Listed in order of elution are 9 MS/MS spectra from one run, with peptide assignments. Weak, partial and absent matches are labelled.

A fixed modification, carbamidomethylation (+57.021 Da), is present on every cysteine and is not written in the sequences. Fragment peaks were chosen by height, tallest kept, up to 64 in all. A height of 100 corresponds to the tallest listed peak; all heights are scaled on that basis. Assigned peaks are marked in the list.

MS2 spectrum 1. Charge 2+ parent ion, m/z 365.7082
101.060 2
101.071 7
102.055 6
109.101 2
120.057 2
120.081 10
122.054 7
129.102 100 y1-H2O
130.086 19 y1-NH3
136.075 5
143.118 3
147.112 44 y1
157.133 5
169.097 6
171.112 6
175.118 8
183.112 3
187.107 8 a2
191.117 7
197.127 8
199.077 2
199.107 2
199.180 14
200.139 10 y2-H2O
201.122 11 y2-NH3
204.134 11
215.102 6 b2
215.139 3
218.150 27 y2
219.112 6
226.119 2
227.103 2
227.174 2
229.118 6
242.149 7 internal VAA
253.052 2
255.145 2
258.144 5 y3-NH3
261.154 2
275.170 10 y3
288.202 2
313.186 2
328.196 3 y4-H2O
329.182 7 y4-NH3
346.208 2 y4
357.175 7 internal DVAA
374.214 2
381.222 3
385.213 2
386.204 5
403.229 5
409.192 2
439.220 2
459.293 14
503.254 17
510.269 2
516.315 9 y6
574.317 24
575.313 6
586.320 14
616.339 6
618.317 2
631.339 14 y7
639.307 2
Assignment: VDVAAGAK (probable, 90%)
Modifications: none

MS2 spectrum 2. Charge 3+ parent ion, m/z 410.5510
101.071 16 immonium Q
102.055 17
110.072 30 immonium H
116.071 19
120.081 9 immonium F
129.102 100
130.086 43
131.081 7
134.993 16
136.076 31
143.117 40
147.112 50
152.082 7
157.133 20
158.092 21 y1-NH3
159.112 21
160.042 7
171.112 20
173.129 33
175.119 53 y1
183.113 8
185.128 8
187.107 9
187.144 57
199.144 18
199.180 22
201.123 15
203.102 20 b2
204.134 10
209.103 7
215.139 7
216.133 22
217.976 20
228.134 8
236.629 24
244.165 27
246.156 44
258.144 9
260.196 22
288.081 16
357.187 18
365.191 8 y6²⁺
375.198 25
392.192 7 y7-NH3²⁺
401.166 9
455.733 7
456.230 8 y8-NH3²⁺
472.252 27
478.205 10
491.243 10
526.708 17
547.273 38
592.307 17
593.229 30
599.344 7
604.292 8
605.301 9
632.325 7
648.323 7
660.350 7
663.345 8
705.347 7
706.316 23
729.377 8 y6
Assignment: TTVQAHNGFVR (outside chance, 25%)

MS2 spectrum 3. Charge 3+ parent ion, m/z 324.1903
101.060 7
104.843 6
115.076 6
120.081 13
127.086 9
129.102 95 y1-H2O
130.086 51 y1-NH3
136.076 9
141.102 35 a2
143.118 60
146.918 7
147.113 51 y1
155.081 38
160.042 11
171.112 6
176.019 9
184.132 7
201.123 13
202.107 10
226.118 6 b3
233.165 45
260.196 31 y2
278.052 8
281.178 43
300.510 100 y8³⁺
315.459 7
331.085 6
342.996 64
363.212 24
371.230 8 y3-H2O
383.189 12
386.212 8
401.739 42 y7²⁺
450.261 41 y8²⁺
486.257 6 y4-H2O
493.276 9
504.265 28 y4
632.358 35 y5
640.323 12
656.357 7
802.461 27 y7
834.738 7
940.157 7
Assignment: APGIKDELK (secure, 99%)
Modifications: none

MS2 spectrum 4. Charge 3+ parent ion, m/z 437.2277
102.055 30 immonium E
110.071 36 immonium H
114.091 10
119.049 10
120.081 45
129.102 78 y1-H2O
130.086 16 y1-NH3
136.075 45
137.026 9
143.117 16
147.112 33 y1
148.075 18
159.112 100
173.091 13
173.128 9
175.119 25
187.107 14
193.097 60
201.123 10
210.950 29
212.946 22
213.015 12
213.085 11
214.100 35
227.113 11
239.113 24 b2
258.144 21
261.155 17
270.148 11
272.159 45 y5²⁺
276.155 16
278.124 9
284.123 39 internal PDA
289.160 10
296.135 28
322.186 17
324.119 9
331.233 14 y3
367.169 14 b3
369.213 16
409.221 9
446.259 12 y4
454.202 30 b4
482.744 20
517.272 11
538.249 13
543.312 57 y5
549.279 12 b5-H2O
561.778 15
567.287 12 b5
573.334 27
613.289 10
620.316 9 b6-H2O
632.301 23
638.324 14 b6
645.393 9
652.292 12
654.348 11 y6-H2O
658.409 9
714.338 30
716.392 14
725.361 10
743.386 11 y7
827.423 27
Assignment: THQSLAEPDAIK (secure, 98%)
Modifications: none

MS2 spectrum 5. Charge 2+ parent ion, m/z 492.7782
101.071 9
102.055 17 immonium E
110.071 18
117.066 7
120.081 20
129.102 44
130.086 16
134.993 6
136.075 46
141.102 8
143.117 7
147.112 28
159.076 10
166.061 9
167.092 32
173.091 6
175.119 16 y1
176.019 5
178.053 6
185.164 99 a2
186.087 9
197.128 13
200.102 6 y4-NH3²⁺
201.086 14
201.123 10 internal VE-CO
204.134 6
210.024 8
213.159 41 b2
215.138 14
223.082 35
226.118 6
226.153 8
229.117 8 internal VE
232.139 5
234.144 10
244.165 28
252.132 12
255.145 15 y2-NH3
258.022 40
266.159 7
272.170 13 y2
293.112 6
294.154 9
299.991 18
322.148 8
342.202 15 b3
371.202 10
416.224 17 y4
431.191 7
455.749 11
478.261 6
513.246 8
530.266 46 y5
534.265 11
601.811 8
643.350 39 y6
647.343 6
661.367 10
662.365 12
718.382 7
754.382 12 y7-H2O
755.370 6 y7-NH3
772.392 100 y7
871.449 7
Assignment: LVEINGSPR (secure, 99%)
Modifications: none

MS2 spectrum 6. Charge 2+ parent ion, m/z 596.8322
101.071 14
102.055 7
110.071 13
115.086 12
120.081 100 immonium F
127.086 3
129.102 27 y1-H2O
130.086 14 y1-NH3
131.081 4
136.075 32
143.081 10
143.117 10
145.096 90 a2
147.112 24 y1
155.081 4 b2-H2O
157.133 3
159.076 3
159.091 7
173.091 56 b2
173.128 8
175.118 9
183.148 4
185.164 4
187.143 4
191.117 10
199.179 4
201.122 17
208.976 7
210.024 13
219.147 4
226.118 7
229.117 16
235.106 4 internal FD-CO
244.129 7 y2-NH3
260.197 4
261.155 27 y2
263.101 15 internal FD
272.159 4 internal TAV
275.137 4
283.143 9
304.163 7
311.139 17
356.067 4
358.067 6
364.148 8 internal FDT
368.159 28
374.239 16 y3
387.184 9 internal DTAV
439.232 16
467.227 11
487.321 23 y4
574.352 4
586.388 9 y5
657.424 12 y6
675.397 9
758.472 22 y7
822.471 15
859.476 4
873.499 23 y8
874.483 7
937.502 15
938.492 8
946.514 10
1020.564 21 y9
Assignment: TAFDTAVLLNK (secure, 99%)
Modifications: none

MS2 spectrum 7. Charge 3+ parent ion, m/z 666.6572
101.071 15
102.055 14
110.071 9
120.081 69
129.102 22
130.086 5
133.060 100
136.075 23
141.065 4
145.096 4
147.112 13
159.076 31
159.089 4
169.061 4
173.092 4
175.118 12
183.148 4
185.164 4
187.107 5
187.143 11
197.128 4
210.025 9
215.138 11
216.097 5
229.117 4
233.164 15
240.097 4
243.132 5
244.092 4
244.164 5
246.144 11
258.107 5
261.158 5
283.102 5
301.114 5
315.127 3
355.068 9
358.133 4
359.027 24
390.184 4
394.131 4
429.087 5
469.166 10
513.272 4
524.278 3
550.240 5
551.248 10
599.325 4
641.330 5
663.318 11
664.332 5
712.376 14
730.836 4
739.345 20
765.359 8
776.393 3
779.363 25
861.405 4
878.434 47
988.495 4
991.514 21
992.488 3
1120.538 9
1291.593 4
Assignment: no peptide assigned

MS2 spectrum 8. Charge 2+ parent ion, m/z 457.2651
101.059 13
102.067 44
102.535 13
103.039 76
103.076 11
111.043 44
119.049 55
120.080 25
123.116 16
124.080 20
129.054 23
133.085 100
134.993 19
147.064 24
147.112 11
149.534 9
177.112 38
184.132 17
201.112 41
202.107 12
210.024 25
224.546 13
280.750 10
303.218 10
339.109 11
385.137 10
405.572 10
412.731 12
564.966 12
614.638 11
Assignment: no confident match

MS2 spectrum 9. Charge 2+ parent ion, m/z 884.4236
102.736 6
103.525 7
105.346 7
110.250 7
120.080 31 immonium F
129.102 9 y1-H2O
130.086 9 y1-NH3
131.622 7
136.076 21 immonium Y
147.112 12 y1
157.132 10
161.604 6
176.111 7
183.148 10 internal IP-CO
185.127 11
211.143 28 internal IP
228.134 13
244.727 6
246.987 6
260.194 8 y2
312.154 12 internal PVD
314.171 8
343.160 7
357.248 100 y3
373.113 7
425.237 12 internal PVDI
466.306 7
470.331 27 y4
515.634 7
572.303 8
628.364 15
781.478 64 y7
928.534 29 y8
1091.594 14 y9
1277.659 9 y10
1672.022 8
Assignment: GGM[Oxidation]DGGWYFPVDIPLK (probable, 90%)
Modifications: oxidation on M3

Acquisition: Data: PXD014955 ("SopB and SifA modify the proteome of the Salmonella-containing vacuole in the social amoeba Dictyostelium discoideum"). The study covers Dictyostelium discoideum and Salmonella enterica subsp. enterica serovar Typhimurium str. 14028S. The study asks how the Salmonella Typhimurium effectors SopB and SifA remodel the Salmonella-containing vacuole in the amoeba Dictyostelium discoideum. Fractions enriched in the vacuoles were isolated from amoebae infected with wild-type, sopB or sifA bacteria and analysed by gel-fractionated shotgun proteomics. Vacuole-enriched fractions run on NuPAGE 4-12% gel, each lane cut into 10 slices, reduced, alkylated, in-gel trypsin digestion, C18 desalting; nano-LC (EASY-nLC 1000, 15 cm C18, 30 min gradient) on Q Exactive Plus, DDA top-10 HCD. Sample conditions: fraction: gel slice 5. The digesting enzyme was trypsin. How were the ions fragmented? By HCD.